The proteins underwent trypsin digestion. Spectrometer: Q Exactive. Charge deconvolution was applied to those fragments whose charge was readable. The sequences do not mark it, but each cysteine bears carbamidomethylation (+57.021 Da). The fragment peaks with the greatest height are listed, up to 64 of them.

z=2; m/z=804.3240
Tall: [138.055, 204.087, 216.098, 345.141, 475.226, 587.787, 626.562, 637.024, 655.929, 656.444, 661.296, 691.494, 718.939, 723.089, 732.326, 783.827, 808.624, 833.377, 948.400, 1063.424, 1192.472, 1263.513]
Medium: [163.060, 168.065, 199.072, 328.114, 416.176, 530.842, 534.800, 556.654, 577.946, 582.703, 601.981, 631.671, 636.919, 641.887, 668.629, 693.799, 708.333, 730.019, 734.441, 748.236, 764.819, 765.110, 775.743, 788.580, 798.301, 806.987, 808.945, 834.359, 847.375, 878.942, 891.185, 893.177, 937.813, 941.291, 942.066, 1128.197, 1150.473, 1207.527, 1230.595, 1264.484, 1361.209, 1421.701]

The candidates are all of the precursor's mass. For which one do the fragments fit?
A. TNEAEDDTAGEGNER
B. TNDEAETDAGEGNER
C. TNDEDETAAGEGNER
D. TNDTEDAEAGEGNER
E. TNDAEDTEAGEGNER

Choice A, TNEAEDDTAGEGNER.

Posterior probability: 99%
Fragment matches:
y_4	475.226
y_6	661.296
y_7	732.326
y_8	833.377
y_9	948.400
y_10	1063.424
y_11	1192.472
y_12	1263.513
b_2	216.098
b_3	345.141
b_4	416.176
b_2-NH3	199.072
b_3-NH3	328.114